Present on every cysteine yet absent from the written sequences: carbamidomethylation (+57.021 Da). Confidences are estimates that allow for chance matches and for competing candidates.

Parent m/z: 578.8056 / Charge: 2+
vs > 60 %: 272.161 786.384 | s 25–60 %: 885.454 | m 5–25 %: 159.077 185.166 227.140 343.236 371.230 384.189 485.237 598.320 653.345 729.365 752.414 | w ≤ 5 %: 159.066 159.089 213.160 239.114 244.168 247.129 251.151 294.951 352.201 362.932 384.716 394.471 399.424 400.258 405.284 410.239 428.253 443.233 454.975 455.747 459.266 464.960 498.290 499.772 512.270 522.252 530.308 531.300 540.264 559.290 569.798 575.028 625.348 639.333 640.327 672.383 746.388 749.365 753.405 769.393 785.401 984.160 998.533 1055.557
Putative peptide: TGLVGMLTHLD
ID confidence: 0.99
Modifications: none
Explained intensity: 84%
Organism: Homo sapiens
Neutral mass: 1155.597 Da
Residues whose order the peaks leave open: L10-D11
What each peak is:
- y2, 247.129
- y3, 384.189
- y4, 485.237
- y5, 598.320
- y6, 729.365
- y7, 786.384
- y8, 885.454
- y8++, 443.233
- y9, 998.533
- y9++, 499.772
- y10, 1055.557
- b2, 159.077
- b3, 272.161
- b4, 371.230
- b5, 428.253
- b6, 559.290
- b7, 672.383
- b9++, 455.747
- b5-H2O, 410.239
- a3, 244.168
- a4, 343.236
- a5, 400.258
- a6, 531.300
- precursor-H2O++, 569.798
- internal LV-CO, 185.166
- internal LV, 213.160
- internal TH, 239.114
- internal HL, 251.151
- internal LTH, 352.201

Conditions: Sample species: Homo sapiens. The fragments were produced by HCD.